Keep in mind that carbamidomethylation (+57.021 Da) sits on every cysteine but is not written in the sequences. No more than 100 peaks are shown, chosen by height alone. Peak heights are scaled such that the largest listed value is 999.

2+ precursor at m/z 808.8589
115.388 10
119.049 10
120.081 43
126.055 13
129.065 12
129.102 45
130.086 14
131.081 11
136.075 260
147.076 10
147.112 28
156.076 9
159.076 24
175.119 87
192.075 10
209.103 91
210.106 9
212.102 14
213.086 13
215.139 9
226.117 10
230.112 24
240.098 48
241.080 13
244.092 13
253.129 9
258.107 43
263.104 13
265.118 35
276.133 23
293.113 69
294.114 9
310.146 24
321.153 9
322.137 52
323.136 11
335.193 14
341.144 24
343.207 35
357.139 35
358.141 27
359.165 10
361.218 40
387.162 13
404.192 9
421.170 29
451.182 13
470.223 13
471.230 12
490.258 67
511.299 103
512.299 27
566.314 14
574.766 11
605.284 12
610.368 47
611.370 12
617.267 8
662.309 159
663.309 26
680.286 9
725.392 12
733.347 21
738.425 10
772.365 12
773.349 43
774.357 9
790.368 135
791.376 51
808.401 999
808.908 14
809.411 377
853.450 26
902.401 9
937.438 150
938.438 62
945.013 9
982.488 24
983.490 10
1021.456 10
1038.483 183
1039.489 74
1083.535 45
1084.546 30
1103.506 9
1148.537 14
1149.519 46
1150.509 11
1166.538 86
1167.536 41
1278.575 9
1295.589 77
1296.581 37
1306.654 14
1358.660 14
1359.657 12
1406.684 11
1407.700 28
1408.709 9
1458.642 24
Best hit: SAYEQTFQGDESVR, probability 99%
PTMs: none | Bond coverage: 11 of 13 | Protein: Prolow-density lipoprotein receptor-related protein 1 (Lrp1, Q91ZX7) | Location: 3889-3902 | Species: Mus musculus | Specificity: one end was not made by the enzyme
Peaks accounted for: 136.075 immonium Y, 1038.483 y9, 662.309 y6, 937.438 y8, 790.368 y7, 175.119 y1, 1166.538 y10, 1295.589 y11, 1039.489 y9 13C, 293.113 int YE, 490.258 y4, 938.438 y8 13C, 322.137 b3, 791.376 y7 13C, 240.098 int EQ-H2O, 1149.519 y10-NH3, 120.081 immonium F, 773.349 y7-NH3, 258.107 int EQ, 1167.536 y10 13C, 361.218 y3, 265.118 int YE-CO, 343.207 y3-H2O, 421.170 int YEQ, 663.309 y6 13C, 159.076 b2, 230.112 int QT, 1458.642 y12, 276.133 int FQ, 212.102 int QT-H2O, 1148.537 y10-H2O, 451.182 b4, 605.284 y5, 772.365 y7-H2O, 574.766 y10-H2O(2+), 131.081 a2, 1021.456 y9-NH3, 774.357 y7-NH3 13C, 294.114 int YE 13C, 1278.575 y11-NH3, 680.286 b6

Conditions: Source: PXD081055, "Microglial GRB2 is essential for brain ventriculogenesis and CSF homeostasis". Taxon: Mus musculus. Conditions of this sample: material: whole brain; genotype: wild type (Grb2 fl/fl control). Protease for the digest: trypsin. MS/MS on Q Exactive Plus, fragmentation by HCD.